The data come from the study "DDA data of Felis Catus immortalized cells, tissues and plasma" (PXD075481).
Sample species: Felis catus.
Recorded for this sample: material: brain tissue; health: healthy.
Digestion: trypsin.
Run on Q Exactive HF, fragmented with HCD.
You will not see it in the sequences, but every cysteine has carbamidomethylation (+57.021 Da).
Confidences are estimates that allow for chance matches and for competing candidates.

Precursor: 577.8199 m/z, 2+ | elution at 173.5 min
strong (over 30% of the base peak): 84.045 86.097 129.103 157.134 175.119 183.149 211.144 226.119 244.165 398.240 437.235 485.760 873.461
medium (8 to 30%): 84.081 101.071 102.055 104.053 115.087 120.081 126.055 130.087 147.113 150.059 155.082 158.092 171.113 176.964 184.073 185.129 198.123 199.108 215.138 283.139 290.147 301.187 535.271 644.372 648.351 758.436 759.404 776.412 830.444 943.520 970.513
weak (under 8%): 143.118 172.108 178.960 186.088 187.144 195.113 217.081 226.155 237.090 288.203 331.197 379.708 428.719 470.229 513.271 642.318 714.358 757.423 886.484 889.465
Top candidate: ALPPQLCSLR
Estimated probability: 99%
Modifications: only the fixed ones | Molecular formula: C50H87N15O14S | Monoisotopic mass: 1153.6278 Da | Error: -2.2 ppm | Backbone bonds with an ion: 7 of 9 | From protein: Leucine rich repeat containing 57 (LRRC57, A0ABI7XS16) | Protein positions: 122-131 | Residues whose order the peaks leave open: A1-L2, C7-S8
Fragment ions: 175.119 y1 | 288.203 y2 | 535.271 y4 | 648.351 y5 | 776.412 y6 | 873.461 y7 | 437.235 y7++ | 970.513 y8 | 485.760 y8++ | 185.129 b2 | 158.092 y1-NH3 | 379.708 y6-H2O++ | 428.719 y7-NH3++ | 157.134 a2 | 84.045 Q-NH3 immonium | 86.097 L/I immonium | 101.071 Q immonium